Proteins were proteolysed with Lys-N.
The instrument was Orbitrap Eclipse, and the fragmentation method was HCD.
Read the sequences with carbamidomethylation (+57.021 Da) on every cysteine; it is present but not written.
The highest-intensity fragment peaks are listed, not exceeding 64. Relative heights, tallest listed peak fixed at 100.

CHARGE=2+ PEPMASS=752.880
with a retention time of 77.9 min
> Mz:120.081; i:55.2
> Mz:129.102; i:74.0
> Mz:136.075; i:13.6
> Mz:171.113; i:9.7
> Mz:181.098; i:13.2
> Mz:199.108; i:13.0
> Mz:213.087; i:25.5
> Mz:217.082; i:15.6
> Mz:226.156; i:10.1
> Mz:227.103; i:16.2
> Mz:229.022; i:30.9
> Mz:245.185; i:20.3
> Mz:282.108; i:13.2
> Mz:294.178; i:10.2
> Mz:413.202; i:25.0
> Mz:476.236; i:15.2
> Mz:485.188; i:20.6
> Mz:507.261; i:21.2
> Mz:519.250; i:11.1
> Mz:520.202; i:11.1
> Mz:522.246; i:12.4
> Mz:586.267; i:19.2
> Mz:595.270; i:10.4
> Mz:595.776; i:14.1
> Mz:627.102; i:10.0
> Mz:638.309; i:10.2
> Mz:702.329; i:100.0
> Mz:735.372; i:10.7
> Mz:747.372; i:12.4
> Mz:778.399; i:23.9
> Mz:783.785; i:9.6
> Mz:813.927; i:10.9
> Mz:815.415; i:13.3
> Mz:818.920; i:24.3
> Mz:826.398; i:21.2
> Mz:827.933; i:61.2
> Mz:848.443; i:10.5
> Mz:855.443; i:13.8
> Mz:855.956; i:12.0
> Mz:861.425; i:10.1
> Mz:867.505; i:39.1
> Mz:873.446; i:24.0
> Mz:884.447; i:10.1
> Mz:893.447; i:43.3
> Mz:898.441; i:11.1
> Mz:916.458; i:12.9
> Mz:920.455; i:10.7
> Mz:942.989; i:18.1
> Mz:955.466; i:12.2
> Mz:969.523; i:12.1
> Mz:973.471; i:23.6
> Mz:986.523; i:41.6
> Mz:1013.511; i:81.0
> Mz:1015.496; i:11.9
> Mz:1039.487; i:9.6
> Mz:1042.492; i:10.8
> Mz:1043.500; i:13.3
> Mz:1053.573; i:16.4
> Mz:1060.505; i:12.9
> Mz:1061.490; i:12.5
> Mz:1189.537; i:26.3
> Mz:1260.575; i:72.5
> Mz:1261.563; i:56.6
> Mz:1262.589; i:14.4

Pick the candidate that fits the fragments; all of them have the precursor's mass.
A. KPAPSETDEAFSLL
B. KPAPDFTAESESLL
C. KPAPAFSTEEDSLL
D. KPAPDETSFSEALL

D, KPAPDETSFSEALL. Matched b and y ions stand at 4 for A, 3 for B, 3 for C and 9 for D.

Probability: 99%
Peak annotations: 245.19 [y2 +LL] | 226.16 [b2 +KP] | 638.31 [b6] | 826.40 [b8 +TS] | 973.47 [b9 +F] | 1060.51 [b10 +S] | 1189.54 [b11 +E] | 595.27 [b11++] | 1260.58 [b12 +A] | 955.47 [b9-H2O] | 1042.49 [b10-H2O] | 522.25 [b10-NH3++] | 586.27 [b11-H2O++] | 120.08 [imm F] | 595.78 [b11++ 13C] | 1043.50 [b10-H2O 13C]
Apparently also in the isolation window: KRVATPVDWKDGDSVMVLPTIPEEEAK (4+, m/z 753.40): 476.24 [y4] | 702.33 [y6] | 815.42 [y7] | 867.51 [b8] | 916.46 [y8] | 1013.51 [y9]